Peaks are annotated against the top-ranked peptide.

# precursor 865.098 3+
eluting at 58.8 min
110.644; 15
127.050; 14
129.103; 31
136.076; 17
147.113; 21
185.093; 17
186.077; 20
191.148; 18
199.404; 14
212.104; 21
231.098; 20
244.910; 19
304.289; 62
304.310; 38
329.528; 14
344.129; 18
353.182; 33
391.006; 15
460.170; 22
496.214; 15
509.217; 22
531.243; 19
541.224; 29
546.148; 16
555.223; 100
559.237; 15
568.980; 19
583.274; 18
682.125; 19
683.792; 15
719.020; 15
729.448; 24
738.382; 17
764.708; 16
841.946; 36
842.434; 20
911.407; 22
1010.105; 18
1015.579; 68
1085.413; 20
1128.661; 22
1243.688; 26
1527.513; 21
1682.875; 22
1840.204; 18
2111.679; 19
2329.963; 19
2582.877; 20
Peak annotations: 147.113 y1+ +K, 729.448 y6+, 1015.579 y9+ +NTA, 1128.661 y10+ +I, 1243.688 y11+ +D, 1682.875 y16+, 841.946 y16++, 231.098 b2+ +TE, 460.170 b5+ +GGD, 559.237 b6+ +V, 911.407 b10+, 129.103 y1-H2O+, 541.224 b6-H2O+, 531.243 a6+, 212.104 int PGG, 344.129 int PMD, 353.182 int PSPA, 555.223 int PGGPMD
Possible identities:
  TEGGDVPSPAPGGPMDINTALQEVLK	0.90
Modified residues: none
Molecular formula: C111H181N29O40S
Theoretical neutral mass: 2592.2741 Da
Bonds covered: 9 of 25
Taxon: Exaiptasia diaphana
Precursor neutral mass: 2592.272 Da
Specificity: one end was not made by the enzyme
Order taken from the database: T1-E2, G3-D5, P7-A10, P11-M15, N18-A20, L21-L25

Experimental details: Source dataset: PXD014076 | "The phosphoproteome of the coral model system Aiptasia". The origin of the sample is Exaiptasia diaphana. Urea lysis, FASP trypsin/Lys-C digestion, high pH reversed-phase fractionation, TiO2 phosphopeptide enrichment, nanoLC on C18 with Q Exactive HF (DDA) or Orbitrap Fusion Lumos (DIA). Sample conditions: material: whole anemones; extract: TiO2 phosphopeptide enrichment after high pH fractionation. Peptides were generated by digestion with trypsin. Frag. method: HCD.